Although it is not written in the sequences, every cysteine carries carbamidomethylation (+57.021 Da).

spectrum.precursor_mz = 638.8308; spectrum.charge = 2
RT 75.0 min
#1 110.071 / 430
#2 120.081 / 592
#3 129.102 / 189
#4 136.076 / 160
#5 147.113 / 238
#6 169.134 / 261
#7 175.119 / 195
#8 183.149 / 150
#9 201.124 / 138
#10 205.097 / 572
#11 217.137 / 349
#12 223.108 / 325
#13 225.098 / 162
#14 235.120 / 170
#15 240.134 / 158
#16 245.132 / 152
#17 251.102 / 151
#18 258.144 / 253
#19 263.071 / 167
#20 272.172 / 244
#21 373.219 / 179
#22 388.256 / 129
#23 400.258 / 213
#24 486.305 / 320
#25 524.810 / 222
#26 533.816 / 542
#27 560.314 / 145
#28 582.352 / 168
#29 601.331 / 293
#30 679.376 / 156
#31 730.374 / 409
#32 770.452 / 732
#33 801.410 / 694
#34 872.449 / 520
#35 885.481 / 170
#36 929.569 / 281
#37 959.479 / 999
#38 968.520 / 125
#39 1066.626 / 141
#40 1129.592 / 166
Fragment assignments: 175.119 y1, 272.172 y2, 373.219 y3, 486.305 y4, 601.331 y5, 730.374 y6, 801.410 y7, 872.449 y8, 959.479 y9, 1129.592 y11, 205.097 b2, 201.124 internal LS, 240.134 internal GLS-H2O, 258.144 internal GLS, 120.081 F immonium
Hits:
- FGLSAAEDITPR (99%)
Mods: none
Molecular formula: C56H89N15O19
Monoisotopic mass: 1275.6459 Da
Intensity explained: 49%
Protein: Protein PAXX (PAXX, Q9BUH6)
Neutral mass: 1275.647 Da

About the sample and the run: Organisms in this study: Homo sapiens and Mus musculus. Recorded for this sample: material: pancreatic islets. Protein digestion was performed with trypsin. MS instrument: Q Exactive | fragmentation: HCD.